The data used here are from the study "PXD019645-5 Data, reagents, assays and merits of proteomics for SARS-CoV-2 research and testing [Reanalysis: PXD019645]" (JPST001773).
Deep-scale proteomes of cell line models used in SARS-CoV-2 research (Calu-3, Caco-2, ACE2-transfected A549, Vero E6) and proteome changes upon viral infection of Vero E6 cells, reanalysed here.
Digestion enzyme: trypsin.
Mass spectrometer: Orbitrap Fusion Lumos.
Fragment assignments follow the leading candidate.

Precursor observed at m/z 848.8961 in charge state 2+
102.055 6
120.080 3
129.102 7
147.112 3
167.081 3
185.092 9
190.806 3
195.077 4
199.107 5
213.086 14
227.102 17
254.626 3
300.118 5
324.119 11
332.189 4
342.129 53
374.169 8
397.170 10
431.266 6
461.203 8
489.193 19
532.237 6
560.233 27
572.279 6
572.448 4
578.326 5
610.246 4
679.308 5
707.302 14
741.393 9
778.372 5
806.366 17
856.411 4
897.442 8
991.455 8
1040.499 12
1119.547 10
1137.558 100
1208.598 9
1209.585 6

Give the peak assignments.
147.112 = y1, 332.189 = y3, 431.266 = y4, 578.326 = y5, 741.393 = y6, 856.411 = y7, 1040.499 = y9, 1137.558 = y10, 1208.598 = y11, 213.086 = b2, 342.129 = b3, 489.193 = b4, 560.233 = b5, 129.102 = y1-H2O, 1119.547 = y10-H2O, 195.077 = b2-H2O, 324.119 = b3-H2O, 185.092 = a2, 461.203 = a4, 532.237 = a5, 199.107 = int PE-CO, 227.102 = int PE, 300.118 = int PSD, 374.169 = int PEF, 397.170 = int PPSD, 610.246 = int PSDYF, 707.302 = int PPSDYF, 102.055 = Imm-E, 120.080 = Imm-F

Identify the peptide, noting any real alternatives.
1. DPEFAPPSDYFVGQK (secure)

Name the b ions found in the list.
b2, b3, b4 and b5.

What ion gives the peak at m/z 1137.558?
Peak m/z 1137.558 -> y10: the last 10 residues (PPSDYFVGQK), charge 1+.